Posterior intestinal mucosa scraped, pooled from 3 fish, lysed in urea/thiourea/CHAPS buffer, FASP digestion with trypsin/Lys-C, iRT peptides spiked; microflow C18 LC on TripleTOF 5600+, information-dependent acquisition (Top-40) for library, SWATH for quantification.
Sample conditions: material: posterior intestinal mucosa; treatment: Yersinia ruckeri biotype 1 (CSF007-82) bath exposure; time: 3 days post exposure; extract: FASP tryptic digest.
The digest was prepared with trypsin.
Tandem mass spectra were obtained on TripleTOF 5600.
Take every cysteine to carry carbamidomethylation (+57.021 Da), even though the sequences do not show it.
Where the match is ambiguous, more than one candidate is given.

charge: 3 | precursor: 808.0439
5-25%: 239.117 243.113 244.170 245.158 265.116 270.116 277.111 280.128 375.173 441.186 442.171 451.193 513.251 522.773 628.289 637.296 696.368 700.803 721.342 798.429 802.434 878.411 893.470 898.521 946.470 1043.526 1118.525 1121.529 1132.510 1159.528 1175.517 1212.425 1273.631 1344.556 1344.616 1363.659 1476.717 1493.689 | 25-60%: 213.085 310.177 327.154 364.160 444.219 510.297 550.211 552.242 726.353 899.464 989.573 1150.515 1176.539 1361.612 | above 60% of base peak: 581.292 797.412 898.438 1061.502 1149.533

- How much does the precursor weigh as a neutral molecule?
  (m/z − 1.00728) × 3 = 2421.110 Da.

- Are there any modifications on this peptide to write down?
  No, there is none to report.

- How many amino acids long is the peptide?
  Length: 21 residues.

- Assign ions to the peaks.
  310.177 -> y2, 510.297 -> y4, 726.353 -> y6, 797.412 -> y7, 898.438 -> y8, 1061.502 -> y9, 1176.539 -> y10, 637.296 -> y11²⁺, 1132.510 -> y19²⁺, 444.219 -> b4, 581.292 -> b5, 1149.533 -> b10, 1361.612 -> b12, 1159.528 -> y10-NH3, 628.289 -> y11-H2O²⁺, 1121.529 -> a10, 213.085 -> internal PD, 265.116 -> internal YT, 364.160 -> internal HPE

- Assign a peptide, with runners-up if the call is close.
  GTWVHPEIDNPDYTADTSIYK, very high